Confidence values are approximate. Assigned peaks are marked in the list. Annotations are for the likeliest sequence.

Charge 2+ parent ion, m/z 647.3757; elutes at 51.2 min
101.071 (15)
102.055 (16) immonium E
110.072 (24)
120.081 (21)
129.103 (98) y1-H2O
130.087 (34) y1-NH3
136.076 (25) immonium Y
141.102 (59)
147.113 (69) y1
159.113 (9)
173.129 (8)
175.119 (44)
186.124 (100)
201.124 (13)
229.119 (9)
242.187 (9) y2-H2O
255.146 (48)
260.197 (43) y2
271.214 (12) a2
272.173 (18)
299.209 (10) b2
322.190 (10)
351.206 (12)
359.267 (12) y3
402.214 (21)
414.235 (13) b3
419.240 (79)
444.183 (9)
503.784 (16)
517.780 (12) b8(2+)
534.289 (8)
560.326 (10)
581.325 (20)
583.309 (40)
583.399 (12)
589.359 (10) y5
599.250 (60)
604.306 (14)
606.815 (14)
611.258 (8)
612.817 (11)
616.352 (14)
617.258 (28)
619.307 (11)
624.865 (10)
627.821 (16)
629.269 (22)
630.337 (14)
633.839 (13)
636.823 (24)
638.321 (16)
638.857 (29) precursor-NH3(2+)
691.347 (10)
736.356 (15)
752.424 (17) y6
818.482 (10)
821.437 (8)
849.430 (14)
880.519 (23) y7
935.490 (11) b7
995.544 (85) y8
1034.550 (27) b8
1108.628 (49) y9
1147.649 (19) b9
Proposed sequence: K[Carbamidomethyl]IDKYTEVLK (about even, 50%) / [Carbamidomethyl]-KIDKYTEVLK (about even, 40%)
These differ only in where the modification sits.
Source protein: Large ribosomal subunit protein uL13 (RPL13A, P40429) | Location: 188-197 | Protein's organism: Homo sapiens | Precursor neutral mass: 1292.737 Da

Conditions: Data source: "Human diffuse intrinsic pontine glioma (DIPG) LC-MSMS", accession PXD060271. Origin (species): Homo sapiens. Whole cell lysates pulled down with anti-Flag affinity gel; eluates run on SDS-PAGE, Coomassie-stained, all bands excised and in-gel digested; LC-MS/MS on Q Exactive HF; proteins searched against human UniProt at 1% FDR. The sample was digested using trypsin. Precursors were fragmented using HCD; instrument: Q Exactive HF.